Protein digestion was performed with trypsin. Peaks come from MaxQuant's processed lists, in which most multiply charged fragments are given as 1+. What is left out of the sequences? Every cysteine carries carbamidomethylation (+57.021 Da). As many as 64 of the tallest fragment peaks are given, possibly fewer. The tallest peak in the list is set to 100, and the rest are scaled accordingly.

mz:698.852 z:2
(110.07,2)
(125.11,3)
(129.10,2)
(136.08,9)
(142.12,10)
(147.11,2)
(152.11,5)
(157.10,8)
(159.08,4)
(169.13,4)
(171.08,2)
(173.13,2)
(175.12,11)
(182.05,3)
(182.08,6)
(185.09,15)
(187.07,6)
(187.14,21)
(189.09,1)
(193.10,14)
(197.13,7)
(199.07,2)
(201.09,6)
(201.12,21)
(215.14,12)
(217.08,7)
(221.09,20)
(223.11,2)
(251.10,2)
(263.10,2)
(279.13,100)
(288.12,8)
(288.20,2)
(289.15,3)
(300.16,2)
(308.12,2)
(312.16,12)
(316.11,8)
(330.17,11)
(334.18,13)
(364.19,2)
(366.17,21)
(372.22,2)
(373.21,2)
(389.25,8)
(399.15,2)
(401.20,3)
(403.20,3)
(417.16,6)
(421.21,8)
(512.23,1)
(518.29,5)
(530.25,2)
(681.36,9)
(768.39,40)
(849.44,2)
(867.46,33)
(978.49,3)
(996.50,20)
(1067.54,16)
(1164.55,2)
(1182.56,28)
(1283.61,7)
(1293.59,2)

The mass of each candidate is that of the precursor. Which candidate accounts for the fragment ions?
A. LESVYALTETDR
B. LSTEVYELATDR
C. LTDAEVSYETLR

Option C: LTDAEVSYETLR. Match counts for b and y ions: 4 for A, 3 for B and 15 for C.

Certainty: near certain, 99%
Ion assignments: 175.12 -> y1; 288.20 -> y2; 389.25 -> y3; 518.29 -> y4; 681.36 -> y5; 768.39 -> y6; 867.46 -> y7; 996.50 -> y8; 1067.54 -> y9; 1182.56 -> y10; 1283.61 -> y11; 215.14 -> b2; 330.17 -> b3; 401.20 -> b4; 530.25 -> b5; 372.22 -> y3-NH3; 849.44 -> y7-H2O; 978.49 -> y8-H2O; 1164.55 -> y10-H2O; 197.13 -> b2-H2O; 312.16 -> b3-H2O; 512.23 -> b5-H2O; 187.14 -> a2; 373.21 -> a4; 159.08 -> internal DA-CO; 187.07 -> internal DA; 189.09 -> internal TD-CO; 199.07 -> internal TD-H2O; 201.09 -> internal AE; 217.08 -> internal TD; 223.11 -> internal SY-CO; 251.10 -> internal SY; 288.12 -> internal TDA; 300.16 -> internal AEV; 316.11 -> internal DAE; 417.16 -> internal TDAE; 136.08 -> imm Y